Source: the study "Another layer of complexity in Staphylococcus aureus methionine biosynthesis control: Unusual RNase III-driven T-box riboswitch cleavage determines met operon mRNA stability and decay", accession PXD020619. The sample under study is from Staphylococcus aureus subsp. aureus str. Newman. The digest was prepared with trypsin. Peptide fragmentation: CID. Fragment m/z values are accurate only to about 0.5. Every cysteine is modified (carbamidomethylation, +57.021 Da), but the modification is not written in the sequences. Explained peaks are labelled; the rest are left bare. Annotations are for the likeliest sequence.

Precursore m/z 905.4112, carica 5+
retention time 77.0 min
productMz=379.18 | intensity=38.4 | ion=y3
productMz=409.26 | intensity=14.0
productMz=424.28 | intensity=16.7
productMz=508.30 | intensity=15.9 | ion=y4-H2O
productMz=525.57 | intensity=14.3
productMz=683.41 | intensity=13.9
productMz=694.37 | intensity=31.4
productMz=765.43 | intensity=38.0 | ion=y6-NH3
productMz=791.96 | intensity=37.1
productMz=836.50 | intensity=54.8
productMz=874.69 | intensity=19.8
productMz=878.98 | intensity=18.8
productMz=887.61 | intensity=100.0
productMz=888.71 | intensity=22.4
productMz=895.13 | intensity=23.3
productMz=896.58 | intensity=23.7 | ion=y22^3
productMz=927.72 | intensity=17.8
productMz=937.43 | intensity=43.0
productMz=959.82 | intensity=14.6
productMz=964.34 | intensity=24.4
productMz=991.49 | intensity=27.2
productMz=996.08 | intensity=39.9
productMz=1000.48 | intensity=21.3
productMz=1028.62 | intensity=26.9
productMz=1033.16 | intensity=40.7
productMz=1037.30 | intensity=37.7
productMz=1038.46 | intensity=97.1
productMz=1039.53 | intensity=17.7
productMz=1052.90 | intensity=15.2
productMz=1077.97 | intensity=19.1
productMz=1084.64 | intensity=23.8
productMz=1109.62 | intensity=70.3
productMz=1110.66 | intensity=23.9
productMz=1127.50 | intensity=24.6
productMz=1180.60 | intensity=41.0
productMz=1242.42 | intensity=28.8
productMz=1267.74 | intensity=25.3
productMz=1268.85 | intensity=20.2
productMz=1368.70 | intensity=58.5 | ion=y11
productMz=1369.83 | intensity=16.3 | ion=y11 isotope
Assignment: QSIDTNSHQDHTEDVEK(+8)DQSELEHQDTIENTEQQFPPR(+10)
How sure: 0.60